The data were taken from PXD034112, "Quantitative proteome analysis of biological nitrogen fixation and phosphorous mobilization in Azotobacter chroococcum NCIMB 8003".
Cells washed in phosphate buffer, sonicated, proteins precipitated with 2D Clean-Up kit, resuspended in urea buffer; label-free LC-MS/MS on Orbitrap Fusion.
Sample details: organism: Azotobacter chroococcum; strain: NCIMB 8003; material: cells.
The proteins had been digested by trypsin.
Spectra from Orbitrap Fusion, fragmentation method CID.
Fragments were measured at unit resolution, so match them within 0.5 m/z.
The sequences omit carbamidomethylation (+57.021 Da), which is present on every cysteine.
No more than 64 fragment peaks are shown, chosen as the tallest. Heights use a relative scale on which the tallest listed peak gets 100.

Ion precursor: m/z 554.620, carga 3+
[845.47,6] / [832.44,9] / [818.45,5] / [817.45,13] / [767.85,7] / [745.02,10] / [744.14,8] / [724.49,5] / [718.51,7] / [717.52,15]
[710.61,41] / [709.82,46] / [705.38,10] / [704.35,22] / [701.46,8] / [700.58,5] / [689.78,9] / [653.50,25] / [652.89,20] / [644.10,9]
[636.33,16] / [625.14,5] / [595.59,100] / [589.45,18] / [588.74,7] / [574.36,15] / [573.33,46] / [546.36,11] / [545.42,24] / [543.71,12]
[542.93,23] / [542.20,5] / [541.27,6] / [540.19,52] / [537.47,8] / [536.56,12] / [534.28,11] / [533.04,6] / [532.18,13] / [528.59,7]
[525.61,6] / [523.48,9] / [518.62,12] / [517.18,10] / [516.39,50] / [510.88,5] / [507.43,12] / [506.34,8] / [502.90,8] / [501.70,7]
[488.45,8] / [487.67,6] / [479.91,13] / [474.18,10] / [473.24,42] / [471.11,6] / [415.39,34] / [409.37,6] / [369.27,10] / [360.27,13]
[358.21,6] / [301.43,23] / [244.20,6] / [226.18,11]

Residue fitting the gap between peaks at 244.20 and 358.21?
Difference 114.01, in line with asparagine (N) (residue mass 114.04).

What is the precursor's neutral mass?
Mass (neutral) 1660.838 Da, computed as (m/z − 1.00728) × 3.

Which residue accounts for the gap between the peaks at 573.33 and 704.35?
The two peaks differ by 131.02; this matches methionine (M), residue mass 131.04.

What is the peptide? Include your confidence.
DKNDPFKLMGFGHR - secure, 99%

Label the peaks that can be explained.
  369.27 y3+
  516.39 y4+
  573.33 y5+
  704.35 y6+
  817.45 y7+
  409.37 y7++
  595.59 y10++
  652.89 y11++
  709.82 y12++
  244.20 b2+
  358.21 b3+
  473.24 b4+
  845.47 b7+
  479.91 b8++
  545.42 b9++
  226.18 b2-H2O+
  474.18 b4+ M+1
  574.36 y5+ M+1
  705.38 y6+ M+1
  818.45 y7+ M+1